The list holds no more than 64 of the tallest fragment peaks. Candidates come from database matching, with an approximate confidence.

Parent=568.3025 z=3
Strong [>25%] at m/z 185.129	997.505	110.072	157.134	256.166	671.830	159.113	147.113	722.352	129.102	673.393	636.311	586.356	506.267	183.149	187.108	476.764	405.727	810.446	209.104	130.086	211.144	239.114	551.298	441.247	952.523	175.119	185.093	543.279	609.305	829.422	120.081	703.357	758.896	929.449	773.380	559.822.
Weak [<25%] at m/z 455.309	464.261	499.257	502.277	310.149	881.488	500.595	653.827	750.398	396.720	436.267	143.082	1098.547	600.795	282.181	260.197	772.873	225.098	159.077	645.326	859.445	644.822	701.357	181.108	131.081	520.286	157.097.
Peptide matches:
- VSPLAHTPAGEERPNK: 0.90
Mods: none; Monoisotopic mass: 1701.8798 Da; Intensity explained: 37%; Backbone bonds with an ion: 7 of 15; Measured neutral mass: 1701.886 Da; Residues whose order the peaks leave open: V1-S2, P3-L4, A5-H6, P8-A9, G10-P14
Annotated peaks: imm. H at 110.072, y1-H2O at 129.102, y1-NH3 at 130.086, y2^2 at 131.081, y1 at 147.113, a2 at 159.113, b2 at 187.108, a3 at 256.166, int(PLA) at 282.181, int(AHT) at 310.149, y9^2 at 499.257, y14^3 at 506.267, int(PLAHT) at 520.286, y11-H2O^2 at 609.305, y12-H2O^2 at 644.822, y12-H2O^2+i at 645.326, y12^2 at 653.827, y14^2 at 758.896, y7 at 829.422, y9 at 997.505, y10 at 1098.547
Looks chimeric with: ALAAHSPAGTLK/2 at m/z 568.83, with b2 at 185.129, y2 at 260.197, b5 at 464.261, y6 at 586.356, y8 at 810.446, y9 at 881.488, y10 at 952.523

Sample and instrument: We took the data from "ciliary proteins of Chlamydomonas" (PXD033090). The analysed material came from Chlamydomonas reinhardtii. Recorded for this sample: strain: 21gr (CC-1690, mt+); genotype: wild type; material: cilia. Proteins were digested with trypsin. Measured on Q Exactive HF (HCD).